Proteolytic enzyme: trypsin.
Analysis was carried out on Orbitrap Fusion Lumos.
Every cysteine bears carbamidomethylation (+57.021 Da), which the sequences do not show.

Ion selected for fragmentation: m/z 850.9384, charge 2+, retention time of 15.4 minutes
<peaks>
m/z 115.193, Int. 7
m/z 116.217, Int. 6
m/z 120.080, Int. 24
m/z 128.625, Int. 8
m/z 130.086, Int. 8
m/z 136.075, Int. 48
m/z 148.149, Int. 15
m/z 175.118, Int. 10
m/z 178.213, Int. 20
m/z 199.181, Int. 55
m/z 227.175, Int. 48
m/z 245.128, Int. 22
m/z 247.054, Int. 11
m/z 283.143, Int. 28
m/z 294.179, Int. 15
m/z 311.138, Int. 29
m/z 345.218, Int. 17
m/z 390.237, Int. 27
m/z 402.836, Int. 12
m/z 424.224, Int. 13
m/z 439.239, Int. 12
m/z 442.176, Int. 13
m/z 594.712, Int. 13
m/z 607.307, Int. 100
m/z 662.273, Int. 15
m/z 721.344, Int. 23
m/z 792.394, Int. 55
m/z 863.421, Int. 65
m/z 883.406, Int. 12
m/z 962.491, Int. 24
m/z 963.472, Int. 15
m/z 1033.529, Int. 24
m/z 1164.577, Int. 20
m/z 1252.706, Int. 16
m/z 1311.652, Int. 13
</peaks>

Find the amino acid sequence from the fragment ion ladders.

A neutral mass of 1699.862 Da follows from the precursor at m/z 850.9384 with charge 2+.

y ladder, read from the C-terminal end, beginning with water plus a proton (19.018):
y2 294.179: +275.161 = a gap, perhaps F + K
y 607.307: +313.128 = an unassigned stretch
y 721.344: +114.037 = N
y 792.394: +71.050 = A
y 863.421: +71.027 = A
y 962.491: +99.070 = V
y 1033.529: +71.038 = A
y 1164.577: +131.048 = M
y 1311.652: +147.075 = F
From the last y ion up to MH+: 389.22 = an unassigned stretch

The b ladder begins at 1.007 (a proton) and is read from the N-terminus:
b2 227.175: +226.168 = a mass that would fit L/I + L/I
b3 390.237: +163.062 = Y

From these steps alone: {226.168}YFMAVAAN{313.128}{275.161}.

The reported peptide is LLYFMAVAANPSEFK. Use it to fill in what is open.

226.168 = LL (calculated 226.168)
313.128 = PSE (calculated 313.127)
275.161 = FK (calculated 275.163)
Its calculated mass is 1699.864 Da, and the precursor gives 1699.862.

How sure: 99%
Interpreted peaks: 294.18 [y2 +FK] | 607.31 [y5 +PSE] | 721.34 [y6 +N] | 792.39 [y7 +A] | 863.42 [y8 +A] | 962.49 [y9 +V] | 1033.53 [y10 +A] | 1164.58 [y11 +M] | 1311.65 [y12 +F] | 227.18 [b2 +LL] | 390.24 [b3 +Y] | 130.09 [y1-NH3] | 199.18 [a2] | 283.14 [YF-CO internal] | 311.14 [YF internal] | 424.22 [LYF internal] | 442.18 [YFM internal] | 120.08 [F immonium] | 136.08 [Y immonium]